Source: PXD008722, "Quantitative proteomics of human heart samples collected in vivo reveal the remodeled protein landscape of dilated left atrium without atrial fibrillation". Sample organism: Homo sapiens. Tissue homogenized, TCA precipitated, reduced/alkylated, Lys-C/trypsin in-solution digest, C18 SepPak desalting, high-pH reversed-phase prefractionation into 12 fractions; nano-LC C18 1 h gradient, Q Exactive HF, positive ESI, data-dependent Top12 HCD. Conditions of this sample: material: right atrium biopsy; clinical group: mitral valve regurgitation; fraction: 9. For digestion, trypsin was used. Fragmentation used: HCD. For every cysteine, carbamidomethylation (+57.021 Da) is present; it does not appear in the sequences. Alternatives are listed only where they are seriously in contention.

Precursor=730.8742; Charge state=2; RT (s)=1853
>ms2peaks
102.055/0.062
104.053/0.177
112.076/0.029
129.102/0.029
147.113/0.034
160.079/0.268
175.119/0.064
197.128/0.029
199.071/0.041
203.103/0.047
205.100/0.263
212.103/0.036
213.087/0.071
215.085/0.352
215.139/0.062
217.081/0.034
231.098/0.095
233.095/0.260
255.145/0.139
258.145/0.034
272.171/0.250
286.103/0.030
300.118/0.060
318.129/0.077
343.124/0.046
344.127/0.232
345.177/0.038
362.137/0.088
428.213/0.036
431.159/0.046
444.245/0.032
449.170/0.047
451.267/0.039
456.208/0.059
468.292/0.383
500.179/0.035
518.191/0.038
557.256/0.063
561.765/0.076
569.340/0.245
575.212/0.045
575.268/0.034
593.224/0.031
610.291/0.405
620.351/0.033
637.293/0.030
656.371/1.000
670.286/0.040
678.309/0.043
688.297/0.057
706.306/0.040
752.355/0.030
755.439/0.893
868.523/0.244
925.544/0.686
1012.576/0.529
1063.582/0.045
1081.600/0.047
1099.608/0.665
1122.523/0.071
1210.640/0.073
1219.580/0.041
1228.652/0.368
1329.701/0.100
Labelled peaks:
mz,ion
102.055,imm. E
104.053,imm. M
175.119,y1
197.128,int(PV)
199.071,int(ES-H2O)
203.103,int(TE-CO)
205.100,a2
213.087,int(TE-H2O)
215.085,b2-H2O
217.081,int(ES)
231.098,int(TE)
233.095,b2
255.145,y2-NH3
258.145,int(SGL)
272.171,y2
300.118,int(TES-H2O)
318.129,int(TES)
344.127,b3-H2O
345.177,int(SSGL)
362.137,b3
431.159,b4-H2O
449.170,b4
451.267,y4-NH3
468.292,y4
518.191,b5-H2O
569.340,y5
575.212,b6-H2O
593.224,b6
656.371,y6
678.309,a7
688.297,b7-H2O
706.306,b7
755.439,y7
868.523,y8
925.544,y9
1012.576,y10
1081.600,y11-H2O
1099.608,y11
1210.640,y12-H2O
1228.652,y12
1329.701,y13
Hits:
#1 MTESSGLVSTPVPR 99%
Chemical formula: C61H105N17O22S | Calculated mass: 1459.7341 Da | Precursor mass error: -0.2 ppm | Intensity explained: 84% | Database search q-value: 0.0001 | Residues whose order the peaks leave open: P11-V12